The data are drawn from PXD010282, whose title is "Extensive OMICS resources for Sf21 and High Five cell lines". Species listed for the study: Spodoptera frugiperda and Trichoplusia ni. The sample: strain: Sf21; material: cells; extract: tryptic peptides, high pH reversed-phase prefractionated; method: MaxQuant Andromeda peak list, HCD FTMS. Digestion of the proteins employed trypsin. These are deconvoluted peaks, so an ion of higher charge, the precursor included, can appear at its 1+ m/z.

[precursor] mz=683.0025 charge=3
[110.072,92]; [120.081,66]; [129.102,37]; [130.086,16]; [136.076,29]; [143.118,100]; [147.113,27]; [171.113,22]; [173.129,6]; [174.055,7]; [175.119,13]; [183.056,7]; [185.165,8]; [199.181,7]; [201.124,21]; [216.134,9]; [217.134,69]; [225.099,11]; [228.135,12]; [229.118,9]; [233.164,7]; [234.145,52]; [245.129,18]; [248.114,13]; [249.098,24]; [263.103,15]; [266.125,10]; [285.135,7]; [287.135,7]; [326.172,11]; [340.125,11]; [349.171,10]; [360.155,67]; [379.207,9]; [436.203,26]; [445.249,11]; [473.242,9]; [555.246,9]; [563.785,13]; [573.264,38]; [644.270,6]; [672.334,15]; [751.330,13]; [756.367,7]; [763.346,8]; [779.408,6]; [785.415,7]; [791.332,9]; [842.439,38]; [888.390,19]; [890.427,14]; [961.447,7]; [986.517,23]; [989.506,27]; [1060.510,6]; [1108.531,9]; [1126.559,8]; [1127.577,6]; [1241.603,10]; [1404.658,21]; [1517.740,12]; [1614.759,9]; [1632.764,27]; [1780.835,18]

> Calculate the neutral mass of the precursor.
That works out to 2045.986 Da: (m/z − 1.00728) × 3.

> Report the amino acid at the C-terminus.
It is lysine (K).

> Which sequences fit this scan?
GLPFDIYDHFGLVHSDSK
Match confidence: almost certain

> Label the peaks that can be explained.
143.118 a2, 110.072 H immonium, 217.134 internal PF-CO, 360.155 internal PFD, 120.081 F immonium, 234.145 y2, 573.264 y5, 842.439 y8, 129.102 y1-H2O, 136.076 Y immonium, 989.506 y9, 147.113 y1, 1632.764 y14, 436.203 y4, 171.113 b2, 1404.658 y12, 201.124 internal DI-CO, 245.129 internal PF, 130.086 y1-NH3, 263.103 internal FD, 672.334 y6, 890.427 y15^2, 563.785 y10^2, 751.330 internal PFDIYD, 1517.740 y13, 225.099 internal HS, 340.125 internal HSD, 349.171 y3, 1241.603 y11, 216.134 y2-H2O, 555.246 y5-H2O, 229.118 internal DI, 1614.759 y14-H2O, 473.242 internal LPFD, 1126.559 y10, 285.135 internal HF, 785.415 y7, 287.135 y5^2

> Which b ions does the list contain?
b2.

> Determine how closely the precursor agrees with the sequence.
The calculated m/z is 683.0022, so the error is +0.5 ppm.

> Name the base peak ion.
m/z 143.118 corresponds to a2, i.e. the first 2 residues (GL), charge 1+, minus CO.

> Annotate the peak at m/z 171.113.
It is b2 at m/z 171.113: the first 2 residues (GL), charge 1+.